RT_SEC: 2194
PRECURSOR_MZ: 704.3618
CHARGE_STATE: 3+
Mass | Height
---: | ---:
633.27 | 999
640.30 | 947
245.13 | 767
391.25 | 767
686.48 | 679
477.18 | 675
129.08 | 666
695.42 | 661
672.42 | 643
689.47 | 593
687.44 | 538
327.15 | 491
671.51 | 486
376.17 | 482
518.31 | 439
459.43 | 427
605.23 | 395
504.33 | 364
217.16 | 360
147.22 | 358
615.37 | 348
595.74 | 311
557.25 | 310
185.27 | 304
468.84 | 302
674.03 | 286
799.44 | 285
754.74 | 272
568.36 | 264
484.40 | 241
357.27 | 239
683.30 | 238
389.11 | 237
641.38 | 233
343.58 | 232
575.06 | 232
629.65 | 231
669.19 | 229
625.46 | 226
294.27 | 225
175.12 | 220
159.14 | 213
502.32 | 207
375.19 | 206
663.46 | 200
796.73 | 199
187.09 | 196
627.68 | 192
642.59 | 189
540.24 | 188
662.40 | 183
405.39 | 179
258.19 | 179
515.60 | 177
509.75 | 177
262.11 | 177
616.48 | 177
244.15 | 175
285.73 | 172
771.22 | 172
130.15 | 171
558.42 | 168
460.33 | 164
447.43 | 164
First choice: KLYEQHHVVQDMLVPM(+15.99)K, leaning / KLYEQHHVVQDM(+15.99)LVPMK, doubtful
Organism: Homo sapiens; Observed mass: 2110.064 Da
Matched peaks for the leading candidate:
129.08,y1-H2O
147.22,y1
294.27,y2
391.25,y3
405.39,b3
468.84,b7^2
518.31,b8^2
662.40,b5
689.47,b11^2
754.74,b12^2
799.44,b6

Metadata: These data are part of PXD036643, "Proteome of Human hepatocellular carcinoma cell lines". Sample origin: Homo sapiens. Sample details: run type: fraction series; strain: HCCLM3; material: cultured cells; health: hepatocellular carcinoma; medium: DMEM with 10% fetal bovine serum; extract: whole-cell lysate tryptic peptides, high-pH reversed-phase fractionated; fraction: 5. The protease here was trypsin. Instrument: Q Exactive HF, HCD. Fragment masses are of low resolution, good to about 0.5 m/z.